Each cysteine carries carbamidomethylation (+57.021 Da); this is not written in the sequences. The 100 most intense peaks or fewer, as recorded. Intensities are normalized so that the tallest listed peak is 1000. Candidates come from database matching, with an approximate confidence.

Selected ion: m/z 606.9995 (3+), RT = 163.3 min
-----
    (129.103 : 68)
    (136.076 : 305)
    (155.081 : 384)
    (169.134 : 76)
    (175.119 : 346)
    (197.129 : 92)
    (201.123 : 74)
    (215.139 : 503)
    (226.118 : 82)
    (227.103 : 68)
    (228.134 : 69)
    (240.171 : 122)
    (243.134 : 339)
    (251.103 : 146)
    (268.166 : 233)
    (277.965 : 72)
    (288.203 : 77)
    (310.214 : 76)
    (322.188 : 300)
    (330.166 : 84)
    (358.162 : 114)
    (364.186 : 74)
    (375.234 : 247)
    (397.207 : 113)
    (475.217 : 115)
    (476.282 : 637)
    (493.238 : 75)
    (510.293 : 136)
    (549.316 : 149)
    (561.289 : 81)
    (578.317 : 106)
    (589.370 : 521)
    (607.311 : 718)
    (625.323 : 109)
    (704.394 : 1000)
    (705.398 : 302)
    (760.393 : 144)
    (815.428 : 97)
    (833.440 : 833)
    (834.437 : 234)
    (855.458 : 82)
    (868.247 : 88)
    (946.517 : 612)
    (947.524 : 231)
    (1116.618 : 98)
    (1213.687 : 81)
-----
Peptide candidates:
1) LESYLPGILEDITSIR [secure]
Monoisotopic mass: 1817.9775 Da; Precursor error: -0.4 ppm; Matched intensity: 78%; Bond coverage: 14 of 15; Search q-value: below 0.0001; Measured neutral mass: 1817.977 Da
What each peak is:
136.076  Y immonium
155.081  internal PG
175.119  y1
201.123  internal SI
215.139  a2
243.134  b2
251.103  internal SY
268.166  internal LPG
288.203  y2
330.166  b3
358.162  internal LED
364.186  internal SYL
375.234  y3
475.217  b4-H2O
476.282  y4
493.238  b4
510.293  internal PGILE
589.370  y5
625.323  internal PGILED
704.394  y6
705.398  y6 M+1
760.393  b7
815.428  y7-H2O
833.440  y7
834.437  y7 M+1
855.458  b8-H2O
946.517  y8
947.524  y8 M+1
1116.618  y10
1213.687  y11

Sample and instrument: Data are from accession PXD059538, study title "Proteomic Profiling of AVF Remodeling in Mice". The sample analysed here came from Mus musculus. Sample details: material: inferior vena cava tissue; time: postoperative day 7. Digestion: trypsin. The mass spectrometer was Q Exactive HF.